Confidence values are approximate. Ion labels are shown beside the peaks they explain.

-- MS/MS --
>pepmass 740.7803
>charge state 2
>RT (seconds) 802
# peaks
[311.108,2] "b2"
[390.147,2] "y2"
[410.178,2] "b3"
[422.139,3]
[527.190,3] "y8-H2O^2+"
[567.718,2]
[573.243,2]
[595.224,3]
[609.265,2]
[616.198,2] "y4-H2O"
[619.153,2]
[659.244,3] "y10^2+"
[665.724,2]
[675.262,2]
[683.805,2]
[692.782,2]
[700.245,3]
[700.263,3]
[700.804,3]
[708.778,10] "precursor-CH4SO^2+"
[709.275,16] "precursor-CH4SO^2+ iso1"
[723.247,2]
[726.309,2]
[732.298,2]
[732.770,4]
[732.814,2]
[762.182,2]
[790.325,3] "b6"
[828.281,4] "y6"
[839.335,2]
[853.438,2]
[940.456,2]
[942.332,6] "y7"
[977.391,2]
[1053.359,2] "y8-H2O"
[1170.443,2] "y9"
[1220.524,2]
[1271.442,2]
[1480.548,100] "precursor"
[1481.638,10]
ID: YM[Oxidation]VENHGEDY[Phospho]K, 90%
Modified residues: oxidation on M2 and phosphorylation on Y10
Monoisotopic mass: 1479.5378 Da
Precursor mass error: +5.6 ppm
Matched intensity: 71%
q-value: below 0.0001
Protein match: Nucleolar protein 16 (NOP16, Q9Y3C1)
Precursor neutral mass: 1479.546 Da

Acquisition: The sample was obtained from Homo sapiens. Recorded for this sample: strain: HEK293T; material: cell lysate; extract: TiO2 phosphopeptide enrichment. The protein sample was treated with trypsin for digestion.